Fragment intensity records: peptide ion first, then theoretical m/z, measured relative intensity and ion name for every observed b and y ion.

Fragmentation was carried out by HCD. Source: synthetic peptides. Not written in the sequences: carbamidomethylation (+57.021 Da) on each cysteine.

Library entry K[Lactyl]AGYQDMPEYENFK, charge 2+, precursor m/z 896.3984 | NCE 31
mz:329.182, intensity:999, label:b3+;
mz:272.160, intensity:758, label:b2+;
mz:926.425, intensity:602, label:y7+;
mz:408.224, intensity:319, label:y3+;
mz:147.113, intensity:259, label:y1+;
mz:700.330, intensity:233, label:y5+;
mz:492.245, intensity:213, label:b4+;
mz:537.267, intensity:171, label:y4+;
mz:1057.466, intensity:114, label:y8+;
mz:1172.493, intensity:96, label:y9+;
mz:620.304, intensity:85, label:b5+;
mz:866.371, intensity:47, label:b7+;
mz:294.181, intensity:46, label:y2+;
mz:1520.636, intensity:42, label:y12+;
mz:1300.551, intensity:31, label:y10+;
mz:463.716, intensity:30, label:y7++;
mz:829.373, intensity:29, label:y6+;
mz:628.269, intensity:4, label:b10++

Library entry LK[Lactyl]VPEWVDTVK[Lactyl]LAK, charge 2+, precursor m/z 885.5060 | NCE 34
mz:314.207, intensity:999, label:b2+;
mz:1357.736, intensity:404, label:y11+;
mz:413.276, intensity:211, label:b3+;
mz:531.350, intensity:149, label:y4+;
mz:1131.641, intensity:99, label:y9+;
mz:846.493, intensity:96, label:y7+;
mz:945.562, intensity:91, label:y8+;
mz:731.466, intensity:76, label:y6+;
mz:1456.805, intensity:54, label:y12+;
mz:630.419, intensity:45, label:y5+;
mz:218.150, intensity:37, label:y2+;
mz:679.372, intensity:36, label:y11++;
mz:1260.683, intensity:34, label:y10+;
mz:1140.594, intensity:33, label:b9+;
mz:147.113, intensity:26, label:y1+;
mz:331.234, intensity:25, label:y3+;
mz:728.906, intensity:9, label:y12++;
mz:1439.778, intensity:6, label:b11+;
mz:825.451, intensity:6, label:b6+

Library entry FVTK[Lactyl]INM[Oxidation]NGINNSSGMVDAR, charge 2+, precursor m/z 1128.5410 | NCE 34
mz:246.156, intensity:999, label:y2+;
mz:1050.463, intensity:547, label:y10+;
mz:175.119, intensity:539, label:y1+;
mz:1220.569, intensity:411, label:y12+;
mz:1334.612, intensity:342, label:y13+;
mz:361.183, intensity:310, label:y3+;
mz:1595.690, intensity:297, label:y15+;
mz:247.144, intensity:252, label:b2+;
mz:936.420, intensity:235, label:y9+;
mz:735.345, intensity:218, label:y7+;
mz:822.377, intensity:208, label:y8+;
mz:648.313, intensity:179, label:y6+;
mz:548.308, intensity:129, label:b4+;
mz:460.251, intensity:113, label:y4+;
mz:1708.774, intensity:111, label:y16+;
mz:1163.547, intensity:99, label:y11+;
mz:591.292, intensity:72, label:y5+;
mz:1481.647, intensity:72, label:y14+;
mz:348.192, intensity:69, label:b3+;
mz:661.392, intensity:46, label:b5+

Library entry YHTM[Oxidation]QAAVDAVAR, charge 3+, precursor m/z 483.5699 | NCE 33
mz:531.289, intensity:999, label:y5+;
mz:416.262, intensity:593, label:y4+;
mz:630.357, intensity:524, label:y6+;
mz:701.394, intensity:403, label:y7+;
mz:677.271, intensity:298, label:b5+;
mz:175.119, intensity:234, label:y1+;
mz:748.308, intensity:212, label:b6+;
mz:819.345, intensity:203, label:b7+;
mz:345.224, intensity:174, label:y3+;
mz:549.213, intensity:138, label:b4+;
mz:339.139, intensity:137, label:b5++;
mz:301.130, intensity:132, label:b2+;
mz:246.156, intensity:106, label:y2+;
mz:374.658, intensity:104, label:b6++;
mz:402.177, intensity:63, label:b3+;
mz:772.431, intensity:43, label:y8+;
mz:275.110, intensity:43, label:b4++;
mz:410.176, intensity:20, label:b7++;
mz:1033.441, intensity:8, label:b9+;
mz:315.682, intensity:6, label:y6++;
mz:918.414, intensity:5, label:b8+;
mz:900.490, intensity:5, label:y9+

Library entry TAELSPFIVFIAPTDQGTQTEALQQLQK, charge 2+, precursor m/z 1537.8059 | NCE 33
mz:1785.898, intensity:999, label:y16+;
mz:828.494, intensity:715, label:y7+;
mz:1856.935, intensity:649, label:y17+;
mz:302.135, intensity:639, label:b3+;
mz:757.457, intensity:540, label:y6+;
mz:644.373, intensity:526, label:y5+;
mz:746.372, intensity:519, label:b7+;
mz:502.251, intensity:456, label:b5+;
mz:859.456, intensity:413, label:b8+;
mz:173.092, intensity:403, label:b2+;
mz:1344.712, intensity:399, label:y12+;
mz:516.314, intensity:382, label:y4+;
mz:1058.584, intensity:364, label:y9+;
mz:958.524, intensity:340, label:b9+;
mz:388.255, intensity:320, label:y3+;
mz:1472.770, intensity:305, label:y13+;
mz:415.219, intensity:300, label:b4+;
mz:957.536, intensity:245, label:y8+;
mz:1105.593, intensity:184, label:b10+;
mz:275.171, intensity:178, label:y2+;
mz:1186.643, intensity:173, label:y10+;
mz:1587.797, intensity:126, label:y14+;
mz:1970.019, intensity:109, label:y18+;
mz:1287.690, intensity:108, label:y11+;
mz:1787.921, intensity:81, label:b17+;
mz:1688.845, intensity:78, label:y15+;
mz:599.304, intensity:75, label:b6+;
mz:147.113, intensity:52, label:y1+

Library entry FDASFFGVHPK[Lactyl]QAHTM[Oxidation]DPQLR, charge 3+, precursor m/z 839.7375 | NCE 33
mz:513.314, intensity:999, label:y4+;
mz:263.103, intensity:374, label:b2+;
mz:755.378, intensity:232, label:y12++;
mz:334.140, intensity:121, label:b3+;
mz:975.486, intensity:118, label:y16++;
mz:901.952, intensity:113, label:y15++;
mz:1509.748, intensity:107, label:y12+;
mz:823.907, intensity:94, label:y13++;
mz:175.119, intensity:80, label:y1+;
mz:876.424, intensity:75, label:y7+;
mz:421.172, intensity:63, label:b4+;
mz:1092.536, intensity:54, label:y18++;
mz:1049.020, intensity:47, label:y17++;
mz:1084.520, intensity:45, label:y9+;
mz:1128.055, intensity:44, label:y19++;
mz:1013.483, intensity:38, label:y8+;
mz:1008.457, intensity:36, label:b9+;
mz:507.245, intensity:31, label:y8++;
mz:1212.579, intensity:28, label:y10+;
mz:775.377, intensity:27, label:y6+;
mz:628.341, intensity:27, label:y5+;
mz:1185.568, intensity:20, label:y20++;
mz:873.441, intensity:19, label:y14++;
mz:568.240, intensity:19, label:b5+;
mz:1504.722, intensity:18, label:b13+;
mz:1412.695, intensity:17, label:y11+;
mz:706.851, intensity:15, label:y11++;
mz:1002.949, intensity:13, label:b17++;
mz:288.203, intensity:10, label:y2+;
mz:871.918, intensity:9, label:b15++;
mz:1433.685, intensity:8, label:b12+

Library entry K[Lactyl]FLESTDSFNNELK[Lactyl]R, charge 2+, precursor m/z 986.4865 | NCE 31
mz:348.192, intensity:999, label:b2+;
mz:461.276, intensity:761, label:b3+;
mz:1382.655, intensity:508, label:y11+;
mz:175.119, intensity:339, label:y1+;
mz:1079.548, intensity:314, label:y8+;
mz:1511.697, intensity:300, label:y12+;
mz:1194.575, intensity:251, label:y9+;
mz:1295.623, intensity:224, label:y10+;
mz:1624.781, intensity:220, label:y13+;
mz:845.448, intensity:172, label:y6+;
mz:375.235, intensity:145, label:y2+;
mz:488.319, intensity:143, label:y3+;
mz:992.516, intensity:139, label:y7+;
mz:731.405, intensity:116, label:y5+;
mz:590.318, intensity:113, label:b4+;
mz:617.362, intensity:82, label:y4+;
mz:1771.850, intensity:28, label:y14+;
mz:677.350, intensity:24, label:b5+;
mz:893.425, intensity:17, label:b7+;
mz:648.315, intensity:14, label:y10++;
mz:564.266, intensity:12, label:b9++;
mz:899.431, intensity:11, label:b14++;
mz:1127.526, intensity:10, label:b9+;
mz:812.894, intensity:5, label:y13++;
mz:799.373, intensity:5, label:b13++;
mz:1241.568, intensity:3, label:b10+;
mz:1797.854, intensity:3, label:b14+;
mz:778.398, intensity:2, label:b6+;
mz:621.288, intensity:1, label:b10++;
mz:447.216, intensity:1, label:b7++

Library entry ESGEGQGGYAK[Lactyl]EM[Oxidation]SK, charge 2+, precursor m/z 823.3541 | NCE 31
mz:147.113, intensity:999, label:y1+;
mz:1058.482, intensity:339, label:y9+;
mz:217.082, intensity:287, label:b2+;
mz:710.339, intensity:184, label:y5+;
mz:234.145, intensity:168, label:y2+;
mz:944.439, intensity:162, label:y7+;
mz:510.223, intensity:155, label:y4+;
mz:403.146, intensity:145, label:b4+;
mz:381.180, intensity:138, label:y3+;
mz:274.103, intensity:121, label:b3+;
mz:1001.461, intensity:95, label:y8+;
mz:1243.562, intensity:66, label:y11+;
mz:1429.626, intensity:49, label:y13+;
mz:1186.541, intensity:40, label:y10+;
mz:1136.485, intensity:10, label:b11+;
mz:472.723, intensity:9, label:y7++;
mz:715.317, intensity:5, label:y13++;
mz:645.247, intensity:4, label:b7+

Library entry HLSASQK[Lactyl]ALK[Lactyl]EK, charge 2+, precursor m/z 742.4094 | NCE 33
mz:251.150, intensity:999, label:b2+;
mz:1233.668, intensity:753, label:y10+;
mz:476.271, intensity:261, label:y3+;
mz:1346.753, intensity:167, label:y11+;
mz:1008.547, intensity:163, label:b9+;
mz:660.393, intensity:148, label:y5+;
mz:147.113, intensity:144, label:y1+;
mz:895.463, intensity:139, label:b8+;
mz:1146.636, intensity:136, label:y9+;
mz:589.356, intensity:133, label:y4+;
mz:1075.599, intensity:133, label:y8+;
mz:276.155, intensity:116, label:y2+;
mz:860.509, intensity:92, label:y6+;
mz:338.182, intensity:84, label:b3+;
mz:824.426, intensity:77, label:b7+;
mz:1208.663, intensity:56, label:b10+;
mz:448.235, intensity:53, label:b8++;
mz:412.717, intensity:51, label:b7++;
mz:988.567, intensity:34, label:y7+;
mz:409.219, intensity:32, label:b4+;
mz:1337.706, intensity:28, label:b11+;
mz:669.357, intensity:26, label:b11++;
mz:624.310, intensity:24, label:b6+